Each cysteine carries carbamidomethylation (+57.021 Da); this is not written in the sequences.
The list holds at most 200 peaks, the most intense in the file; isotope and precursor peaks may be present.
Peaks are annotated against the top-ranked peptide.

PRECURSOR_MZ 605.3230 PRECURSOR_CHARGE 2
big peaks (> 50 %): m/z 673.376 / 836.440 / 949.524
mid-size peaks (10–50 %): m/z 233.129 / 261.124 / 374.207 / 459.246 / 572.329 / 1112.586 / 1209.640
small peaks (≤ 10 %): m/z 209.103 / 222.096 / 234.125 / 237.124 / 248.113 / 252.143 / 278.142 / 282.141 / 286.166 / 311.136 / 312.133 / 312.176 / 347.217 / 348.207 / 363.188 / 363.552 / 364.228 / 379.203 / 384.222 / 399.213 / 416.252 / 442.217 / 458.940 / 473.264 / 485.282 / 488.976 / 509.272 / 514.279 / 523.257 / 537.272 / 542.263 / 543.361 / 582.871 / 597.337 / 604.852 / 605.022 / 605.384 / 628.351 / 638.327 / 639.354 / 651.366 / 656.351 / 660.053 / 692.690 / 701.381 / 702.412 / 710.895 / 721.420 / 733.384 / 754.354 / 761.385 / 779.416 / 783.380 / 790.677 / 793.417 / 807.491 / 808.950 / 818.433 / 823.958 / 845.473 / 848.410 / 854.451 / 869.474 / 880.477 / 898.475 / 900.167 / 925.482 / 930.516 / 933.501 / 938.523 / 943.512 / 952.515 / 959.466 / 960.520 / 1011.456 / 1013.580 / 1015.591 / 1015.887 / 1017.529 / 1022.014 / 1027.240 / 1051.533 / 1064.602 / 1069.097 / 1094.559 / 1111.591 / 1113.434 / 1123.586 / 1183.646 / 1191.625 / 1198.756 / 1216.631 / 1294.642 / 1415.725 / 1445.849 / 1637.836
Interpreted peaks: 312.176 y2, 459.246 y3, 572.329 y4, 673.376 y5, 836.440 y6, 949.524 y7, 1112.586 y8, 261.124 b2, 374.207 b3, 537.272 b4, 898.475 b7, 442.217 y3-NH3, 656.351 y5-NH3, 818.433 y6-H2O, 733.384 b6-H2O, 1017.529 b8-H2O, 233.129 a2, 509.272 a4, 1209.640 precursor
First choice: PYLYTLFHR
Probability: 99%
Alternatives: none
Modifications: none; Explained intensity: 69%; Bonds covered: 7 of 8; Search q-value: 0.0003; Protein's organism: Mus musculus; Specificity: one end was not made by the enzyme; Residues the ladder does not order: H8-R9

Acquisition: Organism(s): Mus musculus. The study examines the role of Lima1 in mouse embryos and pluripotent stem cells, including its control by the naive pluripotency circuit and its function in membrane blebbing and mitochondrial energetics. This proteomics dataset identifies potential Lima1 interactors by proximity-dependent biotinylation followed by enrichment of biotinylated peptides. Conditions of this sample: treatment: proximity-dependent biotinylation of Lima1 interactors; extract: anti-biotin antibody enrichment of biotinylated peptides. The protease here was trypsin. Instrument: timsTOF Pro. Peaks come from MaxQuant's processed lists, in which most multiply charged fragments are given as 1+.